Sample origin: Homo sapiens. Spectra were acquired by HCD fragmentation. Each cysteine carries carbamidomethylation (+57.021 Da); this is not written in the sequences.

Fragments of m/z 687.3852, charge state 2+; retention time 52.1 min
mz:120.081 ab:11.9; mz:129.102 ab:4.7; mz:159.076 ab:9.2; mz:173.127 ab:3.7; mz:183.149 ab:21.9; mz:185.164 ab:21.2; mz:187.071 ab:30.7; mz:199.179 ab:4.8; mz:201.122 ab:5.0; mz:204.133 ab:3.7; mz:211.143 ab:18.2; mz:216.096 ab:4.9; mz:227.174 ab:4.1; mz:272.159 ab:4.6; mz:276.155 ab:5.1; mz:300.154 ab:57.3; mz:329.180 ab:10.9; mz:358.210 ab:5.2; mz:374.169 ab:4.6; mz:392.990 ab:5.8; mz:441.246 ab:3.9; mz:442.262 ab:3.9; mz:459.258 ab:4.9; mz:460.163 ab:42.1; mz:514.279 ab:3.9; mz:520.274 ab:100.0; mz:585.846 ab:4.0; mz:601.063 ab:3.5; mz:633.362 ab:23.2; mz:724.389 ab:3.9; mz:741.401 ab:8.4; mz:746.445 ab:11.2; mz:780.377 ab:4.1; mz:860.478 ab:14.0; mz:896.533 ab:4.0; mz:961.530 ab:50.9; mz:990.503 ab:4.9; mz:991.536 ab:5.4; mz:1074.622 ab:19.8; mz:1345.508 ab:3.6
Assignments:
276.155 → y2
520.274 → y4
633.362 → y5
746.445 → y6
860.478 → y7
961.530 → y8
1074.622 → y9
187.071 → b2
300.154 → b3
514.279 → b5
741.401 → b7
129.102 → y1-H2O
585.846 → y10-NH3 2+
724.389 → b7-NH3
159.076 → a2
272.159 → a3
183.149 → internal LP-CO
199.179 → internal LI-CO
211.143 → internal LP
216.096 → internal TN
227.174 → internal LI
329.180 → internal ITN
358.210 → internal LPF
374.169 → internal PFE
442.262 → internal LITN
120.081 → imm F
Potential peptides:
1. DALITNILPFEK	0.99
Modified residues: none | Calculated monoisotopic mass: 1372.7602 Da | Intensity explained: 79% | Bonds covered: 8 of 11 | Source protein: Alcohol dehydrogenase 1C (ADH1C, P00326) | Position in protein: 344-355 | Species: Homo sapiens | Observed mass: 1372.756 Da | Residues the ladder does not order: D1-A2, P9-F10, E11-K12